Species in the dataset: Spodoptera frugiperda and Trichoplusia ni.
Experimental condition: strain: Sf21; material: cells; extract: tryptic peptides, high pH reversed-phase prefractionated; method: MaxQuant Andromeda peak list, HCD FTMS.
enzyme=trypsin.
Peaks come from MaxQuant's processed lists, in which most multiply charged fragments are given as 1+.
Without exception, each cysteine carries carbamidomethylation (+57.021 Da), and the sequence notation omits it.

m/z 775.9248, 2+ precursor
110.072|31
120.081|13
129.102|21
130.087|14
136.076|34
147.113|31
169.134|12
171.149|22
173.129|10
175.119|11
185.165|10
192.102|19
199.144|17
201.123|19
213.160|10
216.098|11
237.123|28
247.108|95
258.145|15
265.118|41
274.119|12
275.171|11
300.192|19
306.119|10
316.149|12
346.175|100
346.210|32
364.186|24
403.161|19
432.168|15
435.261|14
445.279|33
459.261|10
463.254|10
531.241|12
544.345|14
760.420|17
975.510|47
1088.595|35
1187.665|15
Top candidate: YTVVLSQTDVVAQK
ID confidence: 0.99
Alternative assignments: none close
Monoisotopic mass: 1549.8352 Da
Error: -0.1 ppm
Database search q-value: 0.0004
Stretches of unproven order: Y1-T2, S6-Q7, T8-D9
Annotation: 147.113 -> y1+, 275.171 -> y2+, 346.210 -> y3+, 445.279 -> y4+, 544.345 -> y5+, 760.420 -> y7+, 975.510 -> y9+, 1088.595 -> y10+, 1187.665 -> y11+, 265.118 -> b2+, 364.186 -> b3+, 463.254 -> b4+, 129.102 -> y1-H2O+, 130.087 -> y1-NH3+, 258.145 -> y2-NH3+, 247.108 -> b2-H2O+, 346.175 -> b3-H2O+, 237.123 -> a2+, 435.261 -> a4+, 171.149 -> internal-VV-CO, 173.129 -> internal-TV-CO, 185.165 -> internal-VL-CO, 199.144 -> internal-VV, 201.123 -> internal-TV, 213.160 -> internal-VL, 216.098 -> internal-SQ, 300.192 -> internal-TVV, 316.149 -> internal-TDV, 136.076 -> Imm-Y